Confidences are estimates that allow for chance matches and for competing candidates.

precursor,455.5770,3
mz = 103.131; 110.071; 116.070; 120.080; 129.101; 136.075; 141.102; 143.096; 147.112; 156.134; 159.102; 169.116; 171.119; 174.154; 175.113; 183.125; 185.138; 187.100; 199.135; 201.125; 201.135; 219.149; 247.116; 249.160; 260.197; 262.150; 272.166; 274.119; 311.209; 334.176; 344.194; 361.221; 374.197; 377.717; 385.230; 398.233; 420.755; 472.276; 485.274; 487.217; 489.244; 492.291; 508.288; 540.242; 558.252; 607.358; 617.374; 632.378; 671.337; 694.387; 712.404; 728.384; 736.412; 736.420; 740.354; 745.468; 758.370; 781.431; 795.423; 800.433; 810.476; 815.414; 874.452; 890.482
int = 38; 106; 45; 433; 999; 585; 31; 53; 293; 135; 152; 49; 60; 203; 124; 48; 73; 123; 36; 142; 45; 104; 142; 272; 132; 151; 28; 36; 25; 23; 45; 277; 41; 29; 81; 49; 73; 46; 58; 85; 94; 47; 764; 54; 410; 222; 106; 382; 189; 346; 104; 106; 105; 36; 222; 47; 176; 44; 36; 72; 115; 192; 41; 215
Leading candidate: KGGEGEISVFVSR (confidence 0.99)
Mods: none | Formula: C59H97N17O20 | Error: -0.3 ppm | Matched intensity: 35% | Precursor neutral mass: 1363.709 Da | Order not fixed by the main ion series: K1-E6, S12-R13
Annotation: 120.08 = imm. F; 262.15 = y2; 334.18 = SVF internal; 344.19 = y3-NH3; 361.22 = y3; 508.29 = y4; 540.24 = b6-H2O; 558.25 = b6; 607.36 = y5; 671.34 = b7; 694.39 = y6; 740.35 = b8-H2O; 758.37 = b8

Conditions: Digestion: trypsin.